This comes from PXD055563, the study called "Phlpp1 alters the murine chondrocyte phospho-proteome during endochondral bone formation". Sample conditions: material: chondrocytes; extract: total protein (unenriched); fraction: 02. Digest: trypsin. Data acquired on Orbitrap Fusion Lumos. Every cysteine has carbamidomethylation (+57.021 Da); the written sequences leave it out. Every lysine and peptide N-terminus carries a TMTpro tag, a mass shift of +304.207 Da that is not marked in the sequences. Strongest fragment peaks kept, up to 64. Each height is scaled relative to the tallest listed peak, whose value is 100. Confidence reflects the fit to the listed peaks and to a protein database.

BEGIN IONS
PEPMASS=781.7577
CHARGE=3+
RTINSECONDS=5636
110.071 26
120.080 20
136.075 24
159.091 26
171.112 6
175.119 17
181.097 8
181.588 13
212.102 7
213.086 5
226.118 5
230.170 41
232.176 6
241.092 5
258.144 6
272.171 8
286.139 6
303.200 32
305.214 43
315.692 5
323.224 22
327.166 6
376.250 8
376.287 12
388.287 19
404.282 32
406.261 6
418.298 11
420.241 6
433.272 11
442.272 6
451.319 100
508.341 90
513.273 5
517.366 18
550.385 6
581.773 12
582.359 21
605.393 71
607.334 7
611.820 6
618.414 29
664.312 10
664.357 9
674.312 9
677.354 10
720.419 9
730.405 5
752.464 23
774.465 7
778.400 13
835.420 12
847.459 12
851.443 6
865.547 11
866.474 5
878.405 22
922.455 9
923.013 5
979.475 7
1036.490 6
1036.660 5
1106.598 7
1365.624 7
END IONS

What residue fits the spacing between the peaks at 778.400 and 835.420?
It works out to 57.020, which fits glycine (G) (residue mass 57.021).

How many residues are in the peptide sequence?
22 residues long.

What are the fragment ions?
| m/z | ion |
|---|---|
| 451.319 | y1+ +K |
| 582.359 | y2+ +M |
| 752.464 | y4+ +GL |
| 865.547 | y5+ +I |
| 607.334 | b4+ |
| 664.357 | b5+ +G |
| 778.400 | b7+ +GG |
| 835.420 | b8+ +G |
| 922.455 | b9+ +S |
| 979.475 | b10+ +G |
| 1036.490 | b11+ +G |
| 1365.624 | b16+ |
| 305.214 | intact tag |

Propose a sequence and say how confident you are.
SSGAGGGGSGGSGAGGLIGLMK
Probability: 0.99